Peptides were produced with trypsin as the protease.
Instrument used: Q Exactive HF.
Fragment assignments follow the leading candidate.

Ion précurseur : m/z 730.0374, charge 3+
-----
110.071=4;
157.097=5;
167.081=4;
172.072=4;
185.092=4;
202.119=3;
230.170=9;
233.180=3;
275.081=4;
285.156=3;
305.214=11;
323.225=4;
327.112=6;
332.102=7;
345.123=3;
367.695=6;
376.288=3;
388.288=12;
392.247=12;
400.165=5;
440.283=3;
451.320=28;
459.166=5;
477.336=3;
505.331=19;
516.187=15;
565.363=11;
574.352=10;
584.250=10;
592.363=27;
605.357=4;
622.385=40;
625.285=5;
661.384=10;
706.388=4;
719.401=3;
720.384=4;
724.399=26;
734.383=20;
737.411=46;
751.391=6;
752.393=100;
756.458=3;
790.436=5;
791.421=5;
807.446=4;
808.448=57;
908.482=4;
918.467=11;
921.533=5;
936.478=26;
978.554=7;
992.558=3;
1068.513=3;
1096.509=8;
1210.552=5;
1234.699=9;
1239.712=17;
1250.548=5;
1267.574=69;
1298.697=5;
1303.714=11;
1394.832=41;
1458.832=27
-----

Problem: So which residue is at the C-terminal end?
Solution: Lysine (K).

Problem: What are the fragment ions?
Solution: 451.320: y1 +K[TMTpro], 565.363: y2 +N, 622.385: y3 +G, 737.411: y4 +D, 808.448: y5 +A, 921.533: y6 +L, 978.554: y7 +G, 392.247: b1 +[TMTpro]-S, 505.331: b2 +I, 592.363: b3 +S, 752.393: b4 +C[Carbamidomethyl], 936.478: b6 +PS, 1096.509: b7 +C[Carbamidomethyl], 1210.552: b8 +N, 1267.574: b9 +G, 605.357: y3-NH3, 719.401: y4-H2O, 720.384: y4-NH3, 790.436: y5-H2O, 791.421: y5-NH3, 574.352: b3-H2O, 734.383: b4-H2O, 918.467: b6-H2O, 1250.548: b9-NH3, 477.336: a2, 724.399: a4, 908.482: a6, 1068.513: a7, 157.097: internal PS-CO, 167.081: internal PS-H2O, 172.072: internal NG, 185.092: internal PS, 275.081: internal C[Carbamidomethyl]N, 285.156: internal NGL, 327.112: internal SC[Carbamidomethyl]P-H2O, 332.102: internal C[Carbamidomethyl]NG, 345.123: internal SC[Carbamidomethyl]P, 459.166: internal PSC[Carbamidomethyl]N, 516.187: internal PSC[Carbamidomethyl]NG, 305.214: intact tag

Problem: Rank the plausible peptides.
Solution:
1. [TMTpro]-SISC[Carbamidomethyl]PSC[Carbamidomethyl]NGLADGNK[TMTpro]	0.99

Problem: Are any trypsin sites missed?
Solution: Zero missed sites.

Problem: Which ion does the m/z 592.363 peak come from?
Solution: m/z 592.363 corresponds to b3, i.e. the first 3 residues (SIS), charge 1+.

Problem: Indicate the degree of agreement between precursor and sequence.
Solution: -0.3 ppm, based on a calculated m/z of 730.0376.